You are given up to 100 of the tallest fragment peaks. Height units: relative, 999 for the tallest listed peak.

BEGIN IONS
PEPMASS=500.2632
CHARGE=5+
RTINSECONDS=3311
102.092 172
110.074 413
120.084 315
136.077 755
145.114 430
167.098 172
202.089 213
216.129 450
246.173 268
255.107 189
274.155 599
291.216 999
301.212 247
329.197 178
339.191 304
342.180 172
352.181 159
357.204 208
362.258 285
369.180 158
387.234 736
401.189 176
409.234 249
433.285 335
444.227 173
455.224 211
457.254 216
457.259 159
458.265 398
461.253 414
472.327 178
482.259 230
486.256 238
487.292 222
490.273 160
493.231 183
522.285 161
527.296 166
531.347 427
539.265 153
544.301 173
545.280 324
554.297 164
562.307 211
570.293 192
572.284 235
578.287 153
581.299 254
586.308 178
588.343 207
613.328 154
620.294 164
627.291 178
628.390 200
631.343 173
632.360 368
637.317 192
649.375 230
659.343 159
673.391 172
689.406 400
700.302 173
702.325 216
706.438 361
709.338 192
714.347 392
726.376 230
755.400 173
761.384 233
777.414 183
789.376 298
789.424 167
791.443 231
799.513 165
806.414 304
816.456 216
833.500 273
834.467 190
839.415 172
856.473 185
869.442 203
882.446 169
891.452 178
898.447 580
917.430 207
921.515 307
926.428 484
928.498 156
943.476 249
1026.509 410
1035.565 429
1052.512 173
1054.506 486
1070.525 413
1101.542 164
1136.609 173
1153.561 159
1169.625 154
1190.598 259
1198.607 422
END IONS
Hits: {"(itraq4)-HGFIDRAEQYTNSQGTTRK(itraq4)": "90%"}
Precursor error: +3.3 ppm; Intensity explained: 22%; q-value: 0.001; Neutral mass: 2496.280 Da; Residues the ladder does not order: H1-G2, I4-Q9, S13-Q14, G15-R18
Matched peaks:
110.074: imm H
136.077: imm Y
291.216: y_1
339.191: b_2
409.234: y_6-NH3++
458.265: a_3
486.256: b_3
531.347: y_3-NH3
689.406: y_5-NH3
706.438: y_5
921.515: y_7
1035.565: y_8
1136.609: y_9
1198.607: b_9

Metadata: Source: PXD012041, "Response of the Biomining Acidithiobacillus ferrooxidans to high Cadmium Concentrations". Source species: Acidithiobacillus ferrooxidans ATCC 53993. The sample: strain: ATCC 53993; material: cells; itraq mix: control (114), adapted to 100 mM CdSO4 (115), 60 min shock in 75 mM CdSO4 (116). Digestion enzyme: trypsin. MS used: TripleTOF 5600.